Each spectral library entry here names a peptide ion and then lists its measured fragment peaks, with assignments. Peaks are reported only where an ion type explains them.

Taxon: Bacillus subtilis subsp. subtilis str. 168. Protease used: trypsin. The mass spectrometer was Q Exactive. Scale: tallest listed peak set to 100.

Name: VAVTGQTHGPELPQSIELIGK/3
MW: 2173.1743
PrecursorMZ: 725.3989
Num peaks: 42
110.072 16 imm(H)
129.103 20 y1-H2O
130.087 8 y1-NH3
143.118 71 a2
147.113 18 y1
159.112 3 y3++
171.113 100 b2
173.129 9 internal-VT-CO
183.113 4 internal-VT-H2O
183.149 30 internal-LP-CO
186.124 7 y2-H2O
201.123 16 internal-VT
204.135 39 y2
211.144 37 internal-LP
226.119 15 internal-PQ
243.135 3 internal-EL
254.150 4 internal-AVT-H2O
270.181 19 b3
272.160 8 internal-AVT
313.150 5 internal-PQS
317.219 18 y3
330.166 6 internal-SIE
371.229 4 b4
426.234 3 internal-LPQS
430.301 11 y4
484.276 4 y9-NH3++
555.279 7 internal-PQSIE
559.347 11 y5
668.362 9 internal-PQSIEL
759.457 18 y7
794.412 3 b8
870.489 3 y8-NH3
887.517 3 y8
984.575 64 y9
1077.534 18 b11
1190.613 14 b12
1323.753 7 y12
1380.772 17 y13
1803.952 11 y17
1905.016 29 y18
2004.076 27 y19
2075.118 14 y20
Estimated probability: 0.99